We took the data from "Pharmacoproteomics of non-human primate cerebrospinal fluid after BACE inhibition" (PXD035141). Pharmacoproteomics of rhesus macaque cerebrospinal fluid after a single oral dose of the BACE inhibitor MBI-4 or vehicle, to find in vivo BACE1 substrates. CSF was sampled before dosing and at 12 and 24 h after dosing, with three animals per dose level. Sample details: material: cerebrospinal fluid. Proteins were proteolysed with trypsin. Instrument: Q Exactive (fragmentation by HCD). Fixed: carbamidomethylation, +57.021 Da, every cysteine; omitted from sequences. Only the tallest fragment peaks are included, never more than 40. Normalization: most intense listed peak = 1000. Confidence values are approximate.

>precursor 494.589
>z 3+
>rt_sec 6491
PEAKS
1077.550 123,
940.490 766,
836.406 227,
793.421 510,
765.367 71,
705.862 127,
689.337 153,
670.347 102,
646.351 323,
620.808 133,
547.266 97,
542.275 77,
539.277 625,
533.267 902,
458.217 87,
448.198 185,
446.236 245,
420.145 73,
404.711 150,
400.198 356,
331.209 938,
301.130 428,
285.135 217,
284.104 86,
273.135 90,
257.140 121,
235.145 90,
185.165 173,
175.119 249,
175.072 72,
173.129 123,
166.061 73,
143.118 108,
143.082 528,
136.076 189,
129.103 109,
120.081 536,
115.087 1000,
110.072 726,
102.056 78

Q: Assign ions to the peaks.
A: 175.119 y1 +R, 331.209 y3 +GV, 446.236 y4 +D, 533.267 y5 +S, 646.351 y6 +I, 793.421 y7 +F, 940.490 y8 +F, 1077.550 y9 +H, 539.277 y9++, 620.808 y10++ +Y, 670.347 y11++ +V, 705.862 y12++ +A, 143.082 b2 +AA, 542.275 b5 +VYH, 689.337 b6 +F, 836.406 b7 +F, 115.087 a2, 257.140 internal HF-CO, 273.135 internal YH-CO, 285.135 internal HF, 301.130 internal YH, 400.198 internal VYH, 448.198 internal YHF, 547.266 internal VYHF, 110.072 imm. H, 120.081 imm. F, 136.076 imm. Y

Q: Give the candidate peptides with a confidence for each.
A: AAVYHFFISDGVR 99%

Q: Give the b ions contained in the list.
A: b2, b5, b6 and b7.

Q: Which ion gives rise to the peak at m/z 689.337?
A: Ion b6 is the peak at m/z 689.337: the first 6 residues (AAVYHF), charge 1+.

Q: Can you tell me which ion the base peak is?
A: m/z 115.087 is labelled a2, which refers to the first 2 residues (AA), charge 1+, minus CO.

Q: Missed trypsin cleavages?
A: The peptide contains none.